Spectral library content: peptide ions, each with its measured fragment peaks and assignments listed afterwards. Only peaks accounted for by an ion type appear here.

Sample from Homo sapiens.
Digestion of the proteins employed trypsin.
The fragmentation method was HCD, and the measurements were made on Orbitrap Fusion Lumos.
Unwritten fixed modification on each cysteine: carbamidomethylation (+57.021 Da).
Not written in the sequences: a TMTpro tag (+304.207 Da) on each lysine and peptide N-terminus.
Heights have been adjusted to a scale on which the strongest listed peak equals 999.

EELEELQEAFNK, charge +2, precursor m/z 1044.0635
451.320   999 [y1], 934.469   967 [b5],
563.301   840 [b2], 783.469   757 [y4],
565.364   740 [y2], 1048.557   706 [b6 13C],
712.432   702 [y3], 434.257   697 [b1],
1047.555   686 [b6], 1176.616   662 [b7 13C],
805.427   656 [b4], 1175.613   555 [b7],
305.214   518 [intact tag], 676.384   487 [b3],
912.512   471 [y5], 1040.570   399 [y6],
1304.655   351 [b8], 1035.559   301 [p-NH3++],
1375.693   261 [b9], 1523.765   234 [b10 13C],
1412.746   221 [y9 13C], 535.305   206 [a2],
906.475   177 [a5], 1283.704   173 [y8 13C],
1282.694   172 [y8], 1153.653   164 [y7],
1023.546   156 [y6-NH3], 1411.739   153 [y9],
1522.761   141 [b10], 406.262   134 [a1],
648.389   118 [a3], 1286.647   102 [b8-H2O],
548.336   76 [y2-NH3]
Probability: 0.99

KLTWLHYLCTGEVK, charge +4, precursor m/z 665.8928
625.910   999 [b5++], 110.071   526 [Imm-H],
463.629   505 [b6+++ 13C], 451.320   465 [y1],
463.295   446 [b6+++], 569.368   443 [b4++],
550.388   294 [y2], 736.452   276 [y4],
694.940   258 [b6++ 13C], 997.530   238 [y6],
837.500   214 [y5], 694.439   197 [b6++],
517.649   136 [b7+++], 136.076   130 [Imm-Y],
476.830   123 [b3++ 13C], 476.328   122 [b3++],
679.431   92 [y3], 776.472   90 [b7++ 13C],
1111.618   78 [y7 13C], 1110.614   73 [y7],
775.973   66 [b7++], 832.515   59 [b8++],
305.214   51 [intact tag], 555.343   47 [b8+++],
159.091   46 [Imm-W], 414.213   39 [internal LHY],
301.129   39 [internal HY]
Probability: 0.99

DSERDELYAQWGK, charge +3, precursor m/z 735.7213
508.342   999 [y2], 756.369   765 [b10++],
451.320   761 [y1], 694.422   741 [y3],
420.242   442 [b1], 893.459   413 [y12++],
305.214   397 [intact tag], 1511.730   336 [b10],
136.076   301 [Imm-Y], 518.747   297 [b6++],
692.340   289 [b9++], 656.821   269 [b8++],
1019.463   261 [b6-NH3], 159.092   255 [Imm-W],
1132.545   228 [b7-NH3], 1312.635   224 [b8],
1383.671   218 [b9], 454.226   209 [b5++],
1036.493   190 [b6], 893.518   184 [y5],
877.920   160 [b12++], 1355.679   144 [a9],
822.482   144 [y4], 1284.645   141 [a8]
Probability: 0.99